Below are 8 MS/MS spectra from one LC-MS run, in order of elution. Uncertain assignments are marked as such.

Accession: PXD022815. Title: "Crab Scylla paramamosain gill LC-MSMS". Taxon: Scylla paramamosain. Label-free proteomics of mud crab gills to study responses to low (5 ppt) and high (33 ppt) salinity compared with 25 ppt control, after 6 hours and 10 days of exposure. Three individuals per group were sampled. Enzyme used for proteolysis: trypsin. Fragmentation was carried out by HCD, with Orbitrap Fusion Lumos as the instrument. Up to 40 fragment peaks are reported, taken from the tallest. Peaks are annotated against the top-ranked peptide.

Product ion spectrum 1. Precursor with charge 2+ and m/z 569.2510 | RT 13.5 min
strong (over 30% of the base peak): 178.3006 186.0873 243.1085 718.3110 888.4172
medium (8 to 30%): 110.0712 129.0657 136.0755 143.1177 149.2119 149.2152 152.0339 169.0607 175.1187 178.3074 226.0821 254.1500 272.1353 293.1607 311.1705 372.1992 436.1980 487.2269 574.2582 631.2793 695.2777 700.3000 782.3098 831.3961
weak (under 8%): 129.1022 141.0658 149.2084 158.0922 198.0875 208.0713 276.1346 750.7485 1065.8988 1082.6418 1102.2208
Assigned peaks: 175.1187 y1+ +R; 436.1980 y3+ +M[Oxidation]N; 695.2777 y6+ +GSD; 782.3098 y7+ +S; 186.0873 b2+ +GQ; 243.1085 b3+ +G; 272.1353 y2-NH3+; 372.1992 y3-CH4SO+; 487.2269 y4-CH4SO+; 574.2582 y5-CH4SO+; 631.2793 y6-CH4SO+; 718.3110 y7-CH4SO+; 831.3961 y8-CH4SO+; 888.4172 y9-CH4SO+; 169.0607 b2-NH3+; 226.0821 b3-NH3+; 158.0922 a2+
Best match: GQGISGSDM[Oxidation]NR
Chance of being right: 95%
Runners-up: n/a

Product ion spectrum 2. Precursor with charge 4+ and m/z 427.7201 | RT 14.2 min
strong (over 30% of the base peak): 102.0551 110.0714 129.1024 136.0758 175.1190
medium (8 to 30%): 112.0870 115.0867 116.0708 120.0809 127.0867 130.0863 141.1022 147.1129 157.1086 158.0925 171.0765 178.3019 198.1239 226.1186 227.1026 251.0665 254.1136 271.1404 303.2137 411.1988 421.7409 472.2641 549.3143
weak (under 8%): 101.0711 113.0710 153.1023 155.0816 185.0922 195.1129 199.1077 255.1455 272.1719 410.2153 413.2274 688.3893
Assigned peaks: 175.1190 y1+ +R; 549.3143 y4+ +QVF; 421.7409 y6++ +HR; 472.2641 y7++ +T; 157.1086 y1-H2O+; 158.0925 y1-NH3+; 688.3893 y5-NH3+; 413.2274 y6-NH3++; 101.0711 Imm-Q; 102.0551 Imm-E; 110.0714 Imm-H; 112.0870 Imm-R-NH3; 120.0809 Imm-F; 136.0758 Imm-Y
Best match: TKGGEEYTHRQVFR
Chance of being right: 85%
Runners-up: n/a

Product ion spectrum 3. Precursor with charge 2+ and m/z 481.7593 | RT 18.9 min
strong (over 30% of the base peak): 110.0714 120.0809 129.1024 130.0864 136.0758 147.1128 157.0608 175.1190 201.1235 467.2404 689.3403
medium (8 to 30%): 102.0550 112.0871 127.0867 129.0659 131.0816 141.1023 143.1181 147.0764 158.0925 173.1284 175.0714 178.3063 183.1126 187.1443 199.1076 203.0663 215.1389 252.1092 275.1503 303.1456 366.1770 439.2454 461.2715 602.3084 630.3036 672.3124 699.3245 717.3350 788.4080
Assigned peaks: 147.1128 y1+ +K; 467.2404 b3+ +RYF; 630.3036 b4+ +Y; 717.3350 b5+ +S; 129.1024 y1-H2O+; 130.0864 y1-NH3+; 788.4080 y6-H2O+; 303.1456 b2-NH3+; 699.3245 b5-H2O+; 439.2454 a3+; 602.3084 a4+; 689.3403 a5+; 112.0871 Imm-R-NH3; 120.0809 Imm-F; 136.0758 Imm-Y
Best match: RYFYSVK
Chance of being right: 80%
Runners-up: n/a

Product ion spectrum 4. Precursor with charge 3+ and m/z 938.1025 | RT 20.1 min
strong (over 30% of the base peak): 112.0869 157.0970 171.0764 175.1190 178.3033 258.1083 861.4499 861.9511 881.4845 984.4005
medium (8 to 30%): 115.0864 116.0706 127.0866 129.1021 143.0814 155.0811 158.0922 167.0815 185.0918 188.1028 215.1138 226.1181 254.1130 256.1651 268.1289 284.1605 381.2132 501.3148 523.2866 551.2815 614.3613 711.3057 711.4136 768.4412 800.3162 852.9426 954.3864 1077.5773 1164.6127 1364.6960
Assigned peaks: none
Best match: no reliable match

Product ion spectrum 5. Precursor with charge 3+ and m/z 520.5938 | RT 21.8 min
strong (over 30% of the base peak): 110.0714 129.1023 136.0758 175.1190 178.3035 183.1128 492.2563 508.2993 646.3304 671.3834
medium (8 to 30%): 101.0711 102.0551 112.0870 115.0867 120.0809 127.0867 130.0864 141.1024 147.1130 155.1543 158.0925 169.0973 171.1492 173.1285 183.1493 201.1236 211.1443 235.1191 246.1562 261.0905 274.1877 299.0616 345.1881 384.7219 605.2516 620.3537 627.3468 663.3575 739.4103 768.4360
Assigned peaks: 175.1190 y1+ +R; 246.1562 y2+ +A; 605.2516 y5+ +DDE; 627.3468 b5+; 158.0925 y1-NH3+; 120.0809 b2-NH3++; 101.0711 Imm-Q; 102.0551 Imm-E; 112.0870 Imm-R-NH3
Best match: VRELESQLDDEAR
Chance of being right: 75%
Runners-up: n/a

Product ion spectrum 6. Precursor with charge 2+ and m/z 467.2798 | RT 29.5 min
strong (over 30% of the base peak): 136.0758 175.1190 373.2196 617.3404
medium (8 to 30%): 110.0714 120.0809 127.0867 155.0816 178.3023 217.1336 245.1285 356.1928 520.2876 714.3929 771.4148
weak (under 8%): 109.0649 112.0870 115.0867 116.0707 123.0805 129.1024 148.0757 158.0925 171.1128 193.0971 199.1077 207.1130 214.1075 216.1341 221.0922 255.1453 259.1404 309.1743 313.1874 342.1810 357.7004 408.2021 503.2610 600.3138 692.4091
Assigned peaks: none
Best match: no confident match
Part of the spectrum fits: YGPPFPTR, charge 2, m/z 467.74; its peaks: 175.1190 y1+; 221.0922 b2+; 373.2196 y3+; 520.2876 y4+; 617.3404 y5+; 714.3929 y6+; 771.4148 y7+

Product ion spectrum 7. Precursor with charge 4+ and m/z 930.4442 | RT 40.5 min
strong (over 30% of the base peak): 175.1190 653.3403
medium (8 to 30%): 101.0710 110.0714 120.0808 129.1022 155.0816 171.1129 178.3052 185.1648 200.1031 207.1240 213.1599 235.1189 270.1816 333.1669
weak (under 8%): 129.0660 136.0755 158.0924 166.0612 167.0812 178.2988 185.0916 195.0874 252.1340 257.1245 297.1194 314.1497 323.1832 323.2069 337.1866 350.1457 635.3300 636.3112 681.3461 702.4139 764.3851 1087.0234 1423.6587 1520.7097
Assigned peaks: 175.1190 y1+ +R; 653.3403 y5+; 213.1599 b2+ +VL; 270.1816 b3+ +G; 158.0924 y1-NH3+; 635.3300 y5-H2O+; 636.3112 y5-NH3+; 323.2069 b4-H2O+; 185.1648 a2+; 129.0660 internal GA; 155.0816 internal PG; 167.0812 internal PS-H2O; 171.1129 internal LG; 185.0916 internal PS; 195.0874 internal HG; 200.1031 internal AQ; 207.1240 internal PH-CO; 235.1189 internal PH; 252.1340 internal PPG; 257.1245 internal GAQ; 323.1832 internal HGK; 350.1457 internal DPH; 681.3461 internal PHGKFN; 101.0710 Imm-Q; 110.0714 Imm-H; 120.0808 Imm-F
Best match: VLGAQADPHGKFNM[Oxidation]PPGVM[Oxidation]EHFETATRDPSFFR
Chance of being right: 60%
Runners-up: n/a

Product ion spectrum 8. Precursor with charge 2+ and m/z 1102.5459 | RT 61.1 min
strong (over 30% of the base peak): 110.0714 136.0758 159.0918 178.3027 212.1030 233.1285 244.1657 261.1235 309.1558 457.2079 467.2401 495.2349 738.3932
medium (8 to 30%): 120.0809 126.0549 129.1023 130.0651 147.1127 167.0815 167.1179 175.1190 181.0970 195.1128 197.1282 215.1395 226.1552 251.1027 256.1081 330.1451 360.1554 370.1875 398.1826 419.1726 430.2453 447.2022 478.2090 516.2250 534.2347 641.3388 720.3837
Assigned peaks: 147.1127 y1+ +K; 244.1657 y2+ +P; 430.2453 y3+ +W; 641.3388 y5+ +PN; 738.3932 y6+ +P; 215.1395 b2+ +LT; 129.1023 y1-H2O+; 226.1552 y2-H2O+; 197.1282 b2-H2O+; 309.1558 internal PPN; 360.1554 internal PFD; 398.1826 internal PNW; 447.2022 internal PYW; 457.2079 internal PPFD; 495.2349 internal PPNW; 534.2347 internal PYWS; 120.0809 Imm-F; 136.0758 Imm-Y; 159.0918 Imm-W
Best match: LTPYWSYVPPFDPPNWPK
Chance of being right: 85%
Runners-up: n/a